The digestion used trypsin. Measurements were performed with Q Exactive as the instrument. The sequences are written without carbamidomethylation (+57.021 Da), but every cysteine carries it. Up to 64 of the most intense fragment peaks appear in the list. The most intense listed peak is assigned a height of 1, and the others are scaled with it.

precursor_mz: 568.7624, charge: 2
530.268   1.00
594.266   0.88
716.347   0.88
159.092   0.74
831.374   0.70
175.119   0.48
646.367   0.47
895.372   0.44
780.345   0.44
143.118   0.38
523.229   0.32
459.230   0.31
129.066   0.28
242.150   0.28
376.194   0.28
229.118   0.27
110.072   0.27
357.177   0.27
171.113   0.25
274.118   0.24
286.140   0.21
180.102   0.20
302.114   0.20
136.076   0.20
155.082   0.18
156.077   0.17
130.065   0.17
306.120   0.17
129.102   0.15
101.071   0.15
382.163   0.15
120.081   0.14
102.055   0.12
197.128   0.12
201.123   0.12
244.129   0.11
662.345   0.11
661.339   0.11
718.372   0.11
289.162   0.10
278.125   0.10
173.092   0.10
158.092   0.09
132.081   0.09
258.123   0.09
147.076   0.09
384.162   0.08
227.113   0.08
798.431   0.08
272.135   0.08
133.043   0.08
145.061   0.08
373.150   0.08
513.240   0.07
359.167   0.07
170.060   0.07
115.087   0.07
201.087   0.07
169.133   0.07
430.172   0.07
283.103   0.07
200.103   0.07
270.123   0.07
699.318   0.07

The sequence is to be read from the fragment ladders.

Neutral mass 1135.510 Da (precursor m/z 568.7624, 2+).

y ions: C-terminus first, starting mass water plus a proton (19.018):
y1 175.119: +156.101 = R
y2 289.162: +114.043 = N
y3 376.194: +87.032 = S
y4 523.229: +147.035 = M(+15.99)
y5 594.266: +71.037 = A
y6 780.345: +186.079 = W
y7 895.372: +115.027 = D
Interval from the last y ion to the full peptide (MH+): 241.15 = possibly L/I + Q (order not shown)

Reading the b ions from the N-terminus, with a proton (1.007) as the start:
b(n) 129.066: +128.059 = possibly Q, or A + G (order not shown)
b(n) 242.150: +113.084 = L/I
b(n) 357.177: +115.027 = D

Partial sequence: [128.059 Da]LDWAM[Oxidation]SNR. L is written for L/I.

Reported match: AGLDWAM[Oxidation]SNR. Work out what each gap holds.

- AG: calculated 128.059, observed 128.059
Peptide mass: 1135.508 Da (calculated).

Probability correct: 99%
Identified fragments:
y1 175.119
y2 289.162
y3 376.194
y4 523.229
y5 594.266
y6 780.345
y7 895.372
b2 129.066
b3 242.150
b4 357.177
y1-17 158.092
y2-17 272.135
y3-17 359.167
y4-64 459.230
y5-64 530.268
y6-64 716.347
y6-17^2 382.163
y7-64 831.374
a2 101.071
internal-GLD 286.140
internal-DWA 373.150
immonium W 159.092